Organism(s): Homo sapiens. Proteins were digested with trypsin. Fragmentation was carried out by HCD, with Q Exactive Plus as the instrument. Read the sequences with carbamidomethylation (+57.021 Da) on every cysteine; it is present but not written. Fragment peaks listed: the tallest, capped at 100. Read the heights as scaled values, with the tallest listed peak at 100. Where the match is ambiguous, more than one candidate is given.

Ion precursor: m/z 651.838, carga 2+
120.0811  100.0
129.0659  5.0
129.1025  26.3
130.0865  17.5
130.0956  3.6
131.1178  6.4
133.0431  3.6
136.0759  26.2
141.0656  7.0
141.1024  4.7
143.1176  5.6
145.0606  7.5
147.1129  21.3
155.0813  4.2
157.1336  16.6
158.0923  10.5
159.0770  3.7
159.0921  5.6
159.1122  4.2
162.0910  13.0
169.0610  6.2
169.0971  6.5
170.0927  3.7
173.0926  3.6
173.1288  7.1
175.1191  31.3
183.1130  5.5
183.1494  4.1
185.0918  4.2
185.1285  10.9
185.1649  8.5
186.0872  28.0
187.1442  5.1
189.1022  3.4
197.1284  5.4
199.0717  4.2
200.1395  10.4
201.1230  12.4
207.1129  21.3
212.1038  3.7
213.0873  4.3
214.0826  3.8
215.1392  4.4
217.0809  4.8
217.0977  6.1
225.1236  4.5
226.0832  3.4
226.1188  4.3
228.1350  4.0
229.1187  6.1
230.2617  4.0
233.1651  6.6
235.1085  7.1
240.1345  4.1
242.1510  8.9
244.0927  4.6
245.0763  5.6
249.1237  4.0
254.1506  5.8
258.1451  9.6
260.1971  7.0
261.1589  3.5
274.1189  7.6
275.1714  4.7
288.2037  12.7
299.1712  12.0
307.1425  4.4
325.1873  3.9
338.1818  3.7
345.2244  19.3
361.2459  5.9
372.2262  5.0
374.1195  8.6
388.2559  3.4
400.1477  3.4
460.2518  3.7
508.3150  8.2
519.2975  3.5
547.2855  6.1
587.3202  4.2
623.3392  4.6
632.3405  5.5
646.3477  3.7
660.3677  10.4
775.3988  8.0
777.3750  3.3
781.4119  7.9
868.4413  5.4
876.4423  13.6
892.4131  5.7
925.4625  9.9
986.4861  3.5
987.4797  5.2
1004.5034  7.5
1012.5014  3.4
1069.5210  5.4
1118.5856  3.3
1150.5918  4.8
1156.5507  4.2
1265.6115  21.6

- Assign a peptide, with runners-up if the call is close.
  ANLQTDLSDGLR
Probability correct: 99%

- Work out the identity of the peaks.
  175.1191 y1+ | 186.0872 b2+ | 345.2244 y3+ | 876.4423 y8+ | 288.2037 y2+ | 299.1712 b3+ | 158.0923 a2+ | 660.3677 y6+ | 775.3988 y7+ | 1004.5034 y9+ | 169.0610 b2-NH3+ | 547.2855 y5+ | 987.4797 y9-NH3+ | 460.2518 y4+ | 986.4861 y9-H2O+